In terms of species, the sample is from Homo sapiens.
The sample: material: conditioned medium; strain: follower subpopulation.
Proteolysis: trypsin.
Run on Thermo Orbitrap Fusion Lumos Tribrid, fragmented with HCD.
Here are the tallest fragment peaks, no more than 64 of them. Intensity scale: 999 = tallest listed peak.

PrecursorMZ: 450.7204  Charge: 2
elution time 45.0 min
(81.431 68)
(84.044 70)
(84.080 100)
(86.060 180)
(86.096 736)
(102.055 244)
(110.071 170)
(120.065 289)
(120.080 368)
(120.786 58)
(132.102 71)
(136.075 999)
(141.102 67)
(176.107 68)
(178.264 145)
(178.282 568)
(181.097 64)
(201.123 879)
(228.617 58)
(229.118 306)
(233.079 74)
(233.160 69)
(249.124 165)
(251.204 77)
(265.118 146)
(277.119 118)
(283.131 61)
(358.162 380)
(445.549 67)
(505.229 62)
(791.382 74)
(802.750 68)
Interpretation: DIEFIYT (probable)
Modified residues: none; Molecular formula: C43H61N7O14; Theoretical neutral mass: 899.4276 Da; Precursor error: -1.6 ppm; Intensity explained: 70%; From protein: Metalloproteinase inhibitor 2 (TIMP2, P16035); Protein's organism: Homo sapiens; Precursor neutral mass: 899.426 Da; Peptide ends: one end was not made by the enzyme
What each peak is: imm. Y = 136.08, a2 = 201.12, imm. L/I = 86.10, b3 = 358.16, imm. F = 120.08, b2 = 229.12, y1 = 120.07, y1-H2O = 102.06, int EF-CO = 249.12, y2-H2O = 265.12, int EF = 277.12, imm. E-H2O = 84.04, b4 = 505.23, y2 = 283.13